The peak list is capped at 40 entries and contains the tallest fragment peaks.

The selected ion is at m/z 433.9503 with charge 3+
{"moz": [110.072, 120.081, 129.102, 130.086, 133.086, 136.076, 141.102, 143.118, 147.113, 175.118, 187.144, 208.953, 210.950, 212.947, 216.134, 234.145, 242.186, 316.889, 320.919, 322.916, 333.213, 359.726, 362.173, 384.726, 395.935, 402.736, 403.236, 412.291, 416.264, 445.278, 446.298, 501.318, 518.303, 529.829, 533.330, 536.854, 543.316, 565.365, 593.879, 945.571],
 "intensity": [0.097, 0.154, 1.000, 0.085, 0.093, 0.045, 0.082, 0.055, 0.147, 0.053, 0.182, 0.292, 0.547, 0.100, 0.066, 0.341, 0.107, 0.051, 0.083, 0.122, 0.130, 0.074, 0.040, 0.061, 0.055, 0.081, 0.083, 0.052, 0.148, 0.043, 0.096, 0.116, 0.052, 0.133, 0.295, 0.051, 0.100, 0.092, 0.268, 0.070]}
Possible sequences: {"IKLGLK[GG]SLVSK": "80%", "IKLGIK[GG]SLVSK": "15%"}
The I/L forms fit the peaks equally well.
Annotation (top candidate): y1-18 at 129.10; y1-17 at 130.09; y1 at 147.11; y2-18 at 216.13; y2 at 234.15; b2 at 242.19; y3 at 333.21; b4 at 412.29; y4 at 446.30; y9^2 at 529.83; y5 at 533.33; y10^2 at 593.88; y8 at 945.57

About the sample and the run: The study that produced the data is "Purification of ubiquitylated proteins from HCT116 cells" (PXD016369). Source organism: Homo sapiens. Recorded for this sample: strain: HCT116; material: cells; health: colon carcinoma; treatment: untreated; dose: 0 M; time: 0 min; extract: di-Gly peptide enrichment of TUBE-captured ubiquitylated proteins. Protease used: trypsin. Run on Q Exactive.